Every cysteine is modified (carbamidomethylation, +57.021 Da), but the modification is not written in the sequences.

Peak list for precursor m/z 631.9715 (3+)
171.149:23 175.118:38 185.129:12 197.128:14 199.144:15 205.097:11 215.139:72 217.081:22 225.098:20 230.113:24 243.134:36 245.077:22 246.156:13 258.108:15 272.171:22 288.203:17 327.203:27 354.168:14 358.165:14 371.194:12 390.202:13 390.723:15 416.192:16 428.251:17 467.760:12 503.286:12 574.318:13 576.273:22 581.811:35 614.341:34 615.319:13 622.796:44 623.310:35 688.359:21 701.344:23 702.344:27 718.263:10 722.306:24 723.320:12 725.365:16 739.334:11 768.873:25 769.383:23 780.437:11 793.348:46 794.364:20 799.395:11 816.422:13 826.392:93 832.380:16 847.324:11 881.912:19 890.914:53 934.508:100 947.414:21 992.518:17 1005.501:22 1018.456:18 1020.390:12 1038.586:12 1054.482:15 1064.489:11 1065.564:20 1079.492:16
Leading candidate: IEDSSGFSHPGPPPLNSR (90%)
Modified residues: none | Mass error: -4.8 ppm | Bond coverage: 7 of 17 | Order taken from the database: S5-H9, P10-G11, P12-S17
Marked peaks:
171.149 23 unassigned
175.118 38 y1
185.129 12 unassigned
197.128 14 unassigned
199.144 15 unassigned
205.097 11 unassigned
215.139 72 a2
217.081 22 unassigned
225.098 20 unassigned
230.113 24 unassigned
243.134 36 b2
245.077 22 unassigned
246.156 13 unassigned
258.108 15 unassigned
272.171 22 unassigned
288.203 17 unassigned
327.203 27 unassigned
354.168 14 unassigned
358.165 14 b3
371.194 12 unassigned
390.202 13 unassigned
390.723 15 y7++
416.192 16 unassigned
428.251 17 unassigned
467.760 12 y9++
503.286 12 unassigned
574.318 13 unassigned
576.273 22 unassigned
581.811 35 unassigned
614.341 34 unassigned
615.319 13 unassigned
622.796 44 unassigned
623.310 35 unassigned
688.359 21 unassigned
701.344 23 unassigned
702.344 27 unassigned
718.263 10 unassigned
722.306 24 unassigned
723.320 12 unassigned
725.365 16 y14++
739.334 11 unassigned
768.873 25 y15++
769.383 23 unassigned
780.437 11 y7
793.348 46 unassigned
794.364 20 unassigned
799.395 11 unassigned
816.422 13 unassigned
826.392 93 y16++
832.380 16 unassigned
847.324 11 unassigned
881.912 19 y17-H2O++
890.914 53 y17++
934.508 100 y9
947.414 21 unassigned
992.518 17 unassigned
1005.501 22 unassigned
1018.456 18 unassigned
1020.390 12 unassigned
1038.586 12 unassigned
1054.482 15 unassigned
1064.489 11 unassigned
1065.564 20 unassigned
1079.492 16 unassigned
Likely also present: ADLQNHLDTAQNALQDK (3+, m/z 632.31): y4 503.286, y5 574.318, y6 688.359, y7 816.422

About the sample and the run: The biological material was derived from Cricetulus griseus. Protease: trypsin. Run on Orbitrap Eclipse, fragmented with HCD.